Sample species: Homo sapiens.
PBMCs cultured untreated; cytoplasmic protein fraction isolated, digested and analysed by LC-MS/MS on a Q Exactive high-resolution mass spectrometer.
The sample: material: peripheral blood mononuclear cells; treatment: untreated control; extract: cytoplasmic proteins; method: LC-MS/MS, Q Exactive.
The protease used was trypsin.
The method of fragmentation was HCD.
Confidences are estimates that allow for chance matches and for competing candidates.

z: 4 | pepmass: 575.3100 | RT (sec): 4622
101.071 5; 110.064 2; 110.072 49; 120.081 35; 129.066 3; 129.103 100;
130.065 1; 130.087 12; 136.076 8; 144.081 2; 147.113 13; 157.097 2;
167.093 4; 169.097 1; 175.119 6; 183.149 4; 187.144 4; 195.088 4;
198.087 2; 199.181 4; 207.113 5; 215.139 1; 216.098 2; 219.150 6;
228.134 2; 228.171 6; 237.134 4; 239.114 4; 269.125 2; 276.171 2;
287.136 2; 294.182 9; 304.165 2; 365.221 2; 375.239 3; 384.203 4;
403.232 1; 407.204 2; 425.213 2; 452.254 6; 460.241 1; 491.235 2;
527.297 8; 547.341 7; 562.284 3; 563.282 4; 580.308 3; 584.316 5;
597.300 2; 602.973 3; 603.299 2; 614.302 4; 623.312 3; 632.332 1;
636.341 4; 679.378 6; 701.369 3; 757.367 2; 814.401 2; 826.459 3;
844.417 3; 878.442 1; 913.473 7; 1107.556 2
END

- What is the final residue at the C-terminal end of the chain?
  The residue is lysine (K).

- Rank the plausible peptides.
  VKFVHTSVHGVGHSFVQSAFK
ID confidence: 99%

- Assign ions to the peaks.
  [(129.10, "y1-H2O"), (110.07, "imm(H)"), (120.08, "imm(F)"), (147.11, "y1"), (130.09, "y1-NH3"), (294.18, "y2"), (913.47, "y8"), (679.38, "y6"), (228.17, "b2"), (452.25, "y4"), (101.07, "imm(Q)"), (237.13, "VH internal"), (195.09, "HG internal"), (384.20, "FVH internal"), (563.28, "y16^3+"), (167.09, "HG-CO internal"), (239.11, "HT internal"), (375.24, "b3"), (844.42, "y16^2+"), (623.31, "y12-H2O^2+"), (580.31, "y5"), (826.46, "y7"), (269.13, "QSA-H2O internal"), (198.09, "QS-H2O internal"), (228.13, "VQ internal"), (287.14, "QSA internal"), (365.22, "y3"), (216.10, "QS internal"), (276.17, "y2-H2O"), (425.21, "VHTS internal"), (157.10, "GV internal"), (1107.56, "y10"), (632.33, "y12^2+")]

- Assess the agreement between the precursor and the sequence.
  Error in ppm: +1.7 (calculated m/z 575.3090).

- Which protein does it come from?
  Phosphopentomutase (PGM2, Q96G03), residues 248 to 268.

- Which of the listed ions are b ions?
  b2 and b3.

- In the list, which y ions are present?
  y1, y2, y3, y4, y5, y6, y7, y8, y10, y12 and y16.